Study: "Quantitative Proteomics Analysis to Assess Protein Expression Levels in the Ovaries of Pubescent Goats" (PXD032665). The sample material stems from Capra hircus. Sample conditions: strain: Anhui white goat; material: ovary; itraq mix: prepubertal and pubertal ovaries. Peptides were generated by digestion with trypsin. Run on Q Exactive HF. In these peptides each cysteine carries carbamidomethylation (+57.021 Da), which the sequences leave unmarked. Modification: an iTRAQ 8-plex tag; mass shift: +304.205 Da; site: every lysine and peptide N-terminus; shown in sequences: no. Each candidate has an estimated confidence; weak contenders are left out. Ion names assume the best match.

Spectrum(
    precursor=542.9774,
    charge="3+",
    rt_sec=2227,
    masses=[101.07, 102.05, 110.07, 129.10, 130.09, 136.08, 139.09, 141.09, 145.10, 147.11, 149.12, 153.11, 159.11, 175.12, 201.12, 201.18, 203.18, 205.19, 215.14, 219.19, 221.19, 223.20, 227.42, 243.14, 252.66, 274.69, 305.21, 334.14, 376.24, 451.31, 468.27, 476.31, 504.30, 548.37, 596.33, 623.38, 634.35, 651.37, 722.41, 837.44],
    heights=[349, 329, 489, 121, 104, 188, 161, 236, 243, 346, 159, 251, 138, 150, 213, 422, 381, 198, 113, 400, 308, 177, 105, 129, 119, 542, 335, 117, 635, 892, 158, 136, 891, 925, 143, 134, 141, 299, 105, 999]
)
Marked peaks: imm(Q) 101.07 | imm(E) 102.05 | y2++ 274.69 | tag ion 305.21 | int(FAD) 334.14 | b1 376.24 | y1 451.31 | a2 476.31 | b2 504.30 | y2 548.37 | a3 623.38 | b3 651.37 | b4 722.41 | b5 837.44
Match: AQFADIEPK
Assignment confidence: 0.99
Mods: only the fixed ones
Matched intensity: 54%
Cleavages seen: 7 of 8
Measured neutral mass: 1625.910 Da
Residues the ladder does not order: I6-E7